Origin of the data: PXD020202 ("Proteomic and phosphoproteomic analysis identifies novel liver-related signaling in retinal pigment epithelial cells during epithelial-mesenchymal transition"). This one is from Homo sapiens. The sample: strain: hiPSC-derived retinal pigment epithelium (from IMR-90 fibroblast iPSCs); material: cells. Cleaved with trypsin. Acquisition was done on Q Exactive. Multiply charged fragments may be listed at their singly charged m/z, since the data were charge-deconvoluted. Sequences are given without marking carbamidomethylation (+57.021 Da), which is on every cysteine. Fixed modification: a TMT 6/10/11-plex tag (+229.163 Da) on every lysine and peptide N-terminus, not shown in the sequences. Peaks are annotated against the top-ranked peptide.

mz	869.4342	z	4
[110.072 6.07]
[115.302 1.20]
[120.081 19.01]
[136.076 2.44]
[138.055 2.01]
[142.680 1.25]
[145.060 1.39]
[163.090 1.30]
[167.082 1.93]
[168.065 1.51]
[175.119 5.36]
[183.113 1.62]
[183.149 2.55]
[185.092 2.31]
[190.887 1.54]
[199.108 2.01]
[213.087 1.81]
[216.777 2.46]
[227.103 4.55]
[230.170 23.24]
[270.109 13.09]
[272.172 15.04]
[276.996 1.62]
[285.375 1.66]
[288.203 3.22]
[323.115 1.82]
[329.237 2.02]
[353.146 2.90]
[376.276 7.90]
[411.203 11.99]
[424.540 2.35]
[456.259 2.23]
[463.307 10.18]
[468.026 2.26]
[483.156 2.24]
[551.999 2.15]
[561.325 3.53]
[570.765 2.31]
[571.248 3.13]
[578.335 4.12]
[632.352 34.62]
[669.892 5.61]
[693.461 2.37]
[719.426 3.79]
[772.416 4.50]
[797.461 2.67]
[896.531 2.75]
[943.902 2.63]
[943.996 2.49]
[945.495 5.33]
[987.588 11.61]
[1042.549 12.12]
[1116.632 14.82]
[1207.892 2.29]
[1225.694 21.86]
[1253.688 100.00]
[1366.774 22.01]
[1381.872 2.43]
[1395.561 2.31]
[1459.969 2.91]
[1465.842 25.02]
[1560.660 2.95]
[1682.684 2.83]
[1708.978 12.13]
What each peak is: y(1) +R (175.119), y(2) +P (272.172), b(5) (987.588), b(6) +E (1116.632), b(7) +H (1253.688), b(8) +I (1366.774), b(8)^3+ (456.259), b(9) +V (1465.842), y(6)-98 (632.352), y(10)-98^2+ (570.765), a(7) (1225.694), internal EP-28 (199.108), internal EP (227.103), internal PGD (270.109), immonium H (110.072), immonium F (120.081), tag ion (230.170)
ID: GIKDDEHIVLEPGDLFPPFS(ph)PPPS(ph)PR
Match probability: 90%
Calculated mass: 3473.7079 Da
Precursor error: -0.1 ppm
Explained intensity: 67%
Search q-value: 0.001
Source protein: Transmembrane protein 94 (TMEM94, Q12767)
Position in protein: 202-227
Taxon: Homo sapiens